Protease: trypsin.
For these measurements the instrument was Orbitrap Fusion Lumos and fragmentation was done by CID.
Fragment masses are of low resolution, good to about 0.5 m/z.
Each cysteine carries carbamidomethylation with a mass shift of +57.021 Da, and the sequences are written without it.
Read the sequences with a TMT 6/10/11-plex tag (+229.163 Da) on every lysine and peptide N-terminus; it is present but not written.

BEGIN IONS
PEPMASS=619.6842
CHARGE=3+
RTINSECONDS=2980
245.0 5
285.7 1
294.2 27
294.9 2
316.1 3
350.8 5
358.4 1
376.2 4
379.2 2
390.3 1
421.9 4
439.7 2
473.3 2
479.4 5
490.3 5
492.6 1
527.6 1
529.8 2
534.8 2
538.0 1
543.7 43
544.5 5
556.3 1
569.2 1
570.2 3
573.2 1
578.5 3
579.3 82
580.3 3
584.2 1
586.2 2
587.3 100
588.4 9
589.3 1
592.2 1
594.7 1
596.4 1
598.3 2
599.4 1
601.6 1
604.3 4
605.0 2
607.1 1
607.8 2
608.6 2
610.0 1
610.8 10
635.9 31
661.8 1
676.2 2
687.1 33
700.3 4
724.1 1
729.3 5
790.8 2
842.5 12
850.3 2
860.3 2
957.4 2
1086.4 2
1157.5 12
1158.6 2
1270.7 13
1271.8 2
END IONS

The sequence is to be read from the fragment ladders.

The uncharged mass of the precursor at m/z 619.6842 (3+) is 1856.031 Da.

y ladder, read from the C-terminal end, beginning with water plus a proton (19.018):
y1 376.2: +357.2 = K(+229.16)
y2 490.3: +114.1 = N
y3 587.3: +97.0 = P
MH+ - last y ion: 1269.7 = a gap (residues unknown)

b ions read from the N-terminal end; the starting point is a proton (1.007):
b? 729.3: +728.3 = a gap (residues unknown)
b? 842.5: +113.2 = L/I
b? 957.4: +114.9 = D
b? 1086.4: +129.0 = E
b? 1157.5: +71.1 = A
b? 1270.7: +113.2 = L/I
Last b ion to whole peptide (MH+, less water): 568.3 = a gap (residues unknown)

What the steps support is <728.3>LDEALPNK; they leave the rest open. L stands for leucine or isoleucine, which have the same mass.

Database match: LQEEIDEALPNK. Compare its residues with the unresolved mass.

(+229.16)-LQEE accounts for the 728.3 gap (calc. 728.391).
The whole peptide comes to 1856.030 Da, against 1856.031 measured.

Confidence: 0.99
Assignments:
y3 2+ 294.2
y4 2+ 350.8
y1 376.2
b6 2+ 479.4
y2 490.3
b7 2+ 543.7
b8 2+ 579.3
y3 587.3
y3 iso1 588.4
b9 2+ 635.9
b4 729.3
b5 842.5
b6 957.4
b7 1086.4
b8 1157.5
b8 iso1 1158.6
b9 1270.7
b9 iso1 1271.8